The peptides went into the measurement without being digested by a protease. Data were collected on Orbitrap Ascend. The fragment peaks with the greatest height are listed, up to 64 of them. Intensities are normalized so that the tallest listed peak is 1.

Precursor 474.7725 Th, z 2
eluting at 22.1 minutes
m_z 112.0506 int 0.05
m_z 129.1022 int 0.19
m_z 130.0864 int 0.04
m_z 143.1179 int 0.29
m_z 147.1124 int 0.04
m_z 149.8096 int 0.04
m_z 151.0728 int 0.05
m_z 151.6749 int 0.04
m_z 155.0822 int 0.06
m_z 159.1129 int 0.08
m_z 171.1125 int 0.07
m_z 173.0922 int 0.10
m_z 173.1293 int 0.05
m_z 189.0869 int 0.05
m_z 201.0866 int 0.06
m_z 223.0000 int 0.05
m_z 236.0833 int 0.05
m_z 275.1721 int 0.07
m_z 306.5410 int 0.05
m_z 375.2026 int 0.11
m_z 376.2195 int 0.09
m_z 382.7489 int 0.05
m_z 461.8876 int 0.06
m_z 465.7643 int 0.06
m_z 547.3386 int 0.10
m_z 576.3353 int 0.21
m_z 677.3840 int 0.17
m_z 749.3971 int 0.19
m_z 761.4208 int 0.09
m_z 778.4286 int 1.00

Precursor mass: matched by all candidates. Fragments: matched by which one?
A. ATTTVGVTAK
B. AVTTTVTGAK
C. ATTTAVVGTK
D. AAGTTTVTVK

B, that is, AVTTTVTGAK. The matched b and y ions number 2 for A, 7 for B, 2 for C and 2 for D.

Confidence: 0.99
Ion assignments: 129.1022 y1-18, 130.0864 y1-17, 143.1179 a2, 147.1124 y1, 171.1125 b2, 275.1721 y3, 376.2195 y4, 465.7643 precursor-18^2+, 576.3353 y6, 677.3840 y7, 778.4286 y8